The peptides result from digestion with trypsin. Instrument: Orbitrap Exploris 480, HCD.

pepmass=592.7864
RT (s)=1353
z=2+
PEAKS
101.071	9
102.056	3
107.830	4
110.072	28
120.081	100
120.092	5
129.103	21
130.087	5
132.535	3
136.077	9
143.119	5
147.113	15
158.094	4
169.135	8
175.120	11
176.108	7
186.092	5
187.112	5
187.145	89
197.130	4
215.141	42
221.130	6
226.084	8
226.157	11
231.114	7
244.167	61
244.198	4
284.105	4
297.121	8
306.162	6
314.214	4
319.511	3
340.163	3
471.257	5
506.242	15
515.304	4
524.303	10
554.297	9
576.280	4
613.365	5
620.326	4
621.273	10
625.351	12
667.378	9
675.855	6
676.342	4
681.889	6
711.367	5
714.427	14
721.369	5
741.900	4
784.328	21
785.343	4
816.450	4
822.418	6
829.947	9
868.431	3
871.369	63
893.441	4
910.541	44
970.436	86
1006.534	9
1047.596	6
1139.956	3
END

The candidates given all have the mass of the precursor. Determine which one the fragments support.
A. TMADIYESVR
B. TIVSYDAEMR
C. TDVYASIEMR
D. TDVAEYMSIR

Option B, TIVSYDAEMR. Per candidate, the matched b and y ions number 1 for A, 9 for B, 2 for C and 1 for D.

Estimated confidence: very strong, 99%
Peaks accounted for: 102.056 = imm E; 136.077 = imm Y; 158.094 = y1-NH3; 175.120 = y1; 187.145 = a2; 197.130 = b2-H2O; 215.141 = b2; 306.162 = y2; 314.214 = b3; 506.242 = y4; 621.273 = y5; 784.328 = y6; 871.369 = y7; 970.436 = y8